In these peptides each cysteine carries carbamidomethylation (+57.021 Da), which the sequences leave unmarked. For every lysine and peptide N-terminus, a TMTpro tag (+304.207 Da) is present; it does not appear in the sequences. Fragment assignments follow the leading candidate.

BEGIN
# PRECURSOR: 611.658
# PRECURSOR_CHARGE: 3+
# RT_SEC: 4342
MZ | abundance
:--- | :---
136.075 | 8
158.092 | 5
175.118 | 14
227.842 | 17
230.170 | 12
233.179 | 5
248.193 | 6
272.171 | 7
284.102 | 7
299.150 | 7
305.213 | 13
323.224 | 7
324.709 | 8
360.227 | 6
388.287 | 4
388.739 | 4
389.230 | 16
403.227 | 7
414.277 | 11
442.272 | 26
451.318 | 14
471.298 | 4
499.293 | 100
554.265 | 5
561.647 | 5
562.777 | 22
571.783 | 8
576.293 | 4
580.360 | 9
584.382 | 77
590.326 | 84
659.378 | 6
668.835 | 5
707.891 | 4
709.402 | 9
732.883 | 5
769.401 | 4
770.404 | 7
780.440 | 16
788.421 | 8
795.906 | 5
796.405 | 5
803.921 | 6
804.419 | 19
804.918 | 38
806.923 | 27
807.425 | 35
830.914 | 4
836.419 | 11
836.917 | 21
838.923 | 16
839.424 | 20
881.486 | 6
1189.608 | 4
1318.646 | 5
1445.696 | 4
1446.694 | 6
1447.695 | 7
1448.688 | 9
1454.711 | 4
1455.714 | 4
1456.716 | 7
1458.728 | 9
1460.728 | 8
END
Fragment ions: 451.318 -> y1+ +K, 580.360 -> y2+ +E, 709.402 -> y3+ +E, 780.440 -> y4+ +A, 881.486 -> y5+ +T, 403.227 -> b4++, 659.378 -> b3-NH3+, 788.421 -> b4-NH3+, 1189.608 -> b8-CH4SO+, 1318.646 -> b9-CH4SO+, 590.326 -> p-CH4SO+++, 305.213 -> tag ion
Matches:
* TRNEM(ox)TAEEK [good]
Molecular formula: C63[13C]14H131N17[15N]4O27S
Theoretical neutral mass: 1831.9595 Da
Bonds covered: 6 of 9
Source protein: FACT complex subunit SPT16 (SUPT16H, Q9Y5B9)
Protein's organism: Homo sapiens
Measured neutral mass: 1831.952 Da
Residues whose order the peaks leave open: T1-E4

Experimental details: The sample material stems from Homo sapiens. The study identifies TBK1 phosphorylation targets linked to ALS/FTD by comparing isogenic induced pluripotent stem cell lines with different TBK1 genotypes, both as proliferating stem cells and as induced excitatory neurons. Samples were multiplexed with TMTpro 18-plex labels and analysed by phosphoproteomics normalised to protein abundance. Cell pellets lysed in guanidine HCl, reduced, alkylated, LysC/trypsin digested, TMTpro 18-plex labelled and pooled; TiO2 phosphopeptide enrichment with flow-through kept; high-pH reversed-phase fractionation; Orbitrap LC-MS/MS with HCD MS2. The sample: method: TMTpro 18-plex, Orbitrap HCD MS2. Proteolysis was carried out with trypsin. Method used for fragmentation: HCD.